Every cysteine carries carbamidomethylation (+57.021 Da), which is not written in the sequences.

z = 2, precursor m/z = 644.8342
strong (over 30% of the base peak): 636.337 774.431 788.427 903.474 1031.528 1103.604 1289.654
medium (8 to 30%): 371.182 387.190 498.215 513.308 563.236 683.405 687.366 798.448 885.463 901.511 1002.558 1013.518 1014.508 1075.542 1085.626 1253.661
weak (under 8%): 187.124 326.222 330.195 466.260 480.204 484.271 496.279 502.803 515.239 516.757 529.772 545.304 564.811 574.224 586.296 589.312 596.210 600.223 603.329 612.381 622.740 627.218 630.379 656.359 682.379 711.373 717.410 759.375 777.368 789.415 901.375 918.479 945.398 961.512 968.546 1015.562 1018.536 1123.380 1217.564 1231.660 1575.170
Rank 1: GSIQEGSALDLAK
Est. probability: 99%
Other candidates: -
Modified residues: none
Error: -10.2 ppm
Backbone bonds with an ion: 5 of 12
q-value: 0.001
Protein match: Tricalbin (PDIGIT_LOCUS7504, A0A9W4XJP3)
Position in protein: 934-946
Taxon: Periconia digitata
Neutral mass: 1287.654 Da
Order not fixed by the main ion series: G1-I3, A8-K13
Peak annotations:
ion	m/z
y8+	774.431
y9+	903.474
y10+	1031.528
y10-H2O+	1013.518
y10-NH3+	1014.508
b5-NH3+	498.215
y9-H2O+	885.463
y6+	630.379
y7+	717.410
b5+	515.239

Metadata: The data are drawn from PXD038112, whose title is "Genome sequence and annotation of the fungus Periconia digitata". The sample is from Periconia digitata. The sample: strain: Y3 (CNCM I-4278); material: mycelium. The peptides result from digestion with trypsin. Mass spectrometer used: timsTOF Pro.